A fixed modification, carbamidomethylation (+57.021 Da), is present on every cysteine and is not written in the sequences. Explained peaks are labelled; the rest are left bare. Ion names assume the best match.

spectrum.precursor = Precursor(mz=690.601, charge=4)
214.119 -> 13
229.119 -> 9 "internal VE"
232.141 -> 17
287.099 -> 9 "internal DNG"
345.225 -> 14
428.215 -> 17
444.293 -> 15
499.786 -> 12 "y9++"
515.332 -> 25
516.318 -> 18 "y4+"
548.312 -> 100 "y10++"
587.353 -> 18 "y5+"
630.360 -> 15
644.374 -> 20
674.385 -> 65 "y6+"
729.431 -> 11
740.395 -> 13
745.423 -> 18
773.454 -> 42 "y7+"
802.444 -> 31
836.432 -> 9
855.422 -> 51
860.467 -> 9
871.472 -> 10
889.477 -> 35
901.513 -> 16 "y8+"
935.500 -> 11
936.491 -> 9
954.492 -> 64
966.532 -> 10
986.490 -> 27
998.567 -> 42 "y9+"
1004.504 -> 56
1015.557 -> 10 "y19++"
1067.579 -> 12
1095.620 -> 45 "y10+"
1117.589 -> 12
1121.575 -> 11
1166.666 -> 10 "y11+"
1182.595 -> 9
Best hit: ADNGDAWVEAHGEKLAPPQVSAEVLR
Confidence: 0.90
Explained intensity: 42%
Backbone bonds with an ion: 9 of 25
Measured neutral mass: 2758.375 Da
Order not shown by the fragments: A1-W7, V8-L15, E23-R26

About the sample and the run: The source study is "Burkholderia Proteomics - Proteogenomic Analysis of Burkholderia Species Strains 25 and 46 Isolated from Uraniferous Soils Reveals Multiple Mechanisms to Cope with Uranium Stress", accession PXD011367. organism=Burkholderia sp. H5.7(2011). The sample: strain: SRS-46; genome: SAMN08567954; material: cells; treatment: untreated (no uranium); dose: 0 µM uranium; time: 1 day; medium: 4 M medium with 0.04% yeast extract. The digest was prepared with trypsin. Data were collected on Q Exactive.